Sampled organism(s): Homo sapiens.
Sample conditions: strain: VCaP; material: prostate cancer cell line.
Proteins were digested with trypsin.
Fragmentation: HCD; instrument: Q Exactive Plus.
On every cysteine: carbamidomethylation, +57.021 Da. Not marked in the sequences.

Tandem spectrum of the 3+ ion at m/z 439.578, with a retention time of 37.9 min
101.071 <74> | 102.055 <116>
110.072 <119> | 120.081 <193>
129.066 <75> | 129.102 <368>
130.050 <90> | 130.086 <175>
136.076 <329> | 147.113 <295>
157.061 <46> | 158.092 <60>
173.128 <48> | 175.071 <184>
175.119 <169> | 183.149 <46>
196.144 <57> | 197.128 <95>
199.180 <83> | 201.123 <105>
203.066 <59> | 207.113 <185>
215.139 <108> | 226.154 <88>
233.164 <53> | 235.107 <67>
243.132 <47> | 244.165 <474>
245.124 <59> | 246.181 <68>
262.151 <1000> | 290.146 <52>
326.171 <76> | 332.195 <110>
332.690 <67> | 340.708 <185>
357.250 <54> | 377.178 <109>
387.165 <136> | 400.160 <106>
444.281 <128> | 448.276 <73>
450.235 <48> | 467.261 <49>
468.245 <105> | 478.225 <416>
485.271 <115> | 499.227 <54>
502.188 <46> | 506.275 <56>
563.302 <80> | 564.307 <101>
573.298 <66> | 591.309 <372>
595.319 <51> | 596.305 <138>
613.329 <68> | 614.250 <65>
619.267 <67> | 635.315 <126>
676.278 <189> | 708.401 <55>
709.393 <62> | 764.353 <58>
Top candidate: QIKDQILTDSR - 99%
Modified residues: none
Formula: C55H97N17O20
Theoretical neutral mass: 1315.7096 Da
Backbone bonds with an ion: 7 of 10
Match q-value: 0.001
From protein: WASH complex subunit 5 (WASHC5, Q12768)
Position in protein: 394-404
Peak labels: y1 (175.119) | y2 (262.151) | y3 (377.178) | y4 (478.225) | y5 (591.309) | b4 (485.271) | b5 (613.329) | y1-NH3 (158.092) | y2-NH3 (245.124) | y5-H2O (573.298) | b4-H2O (467.261) | b4-NH3 (468.245) | b5-H2O (595.319) | b5-NH3 (596.305) | b6-H2O (708.401) | b6-NH3 (709.393) | a1 (101.071)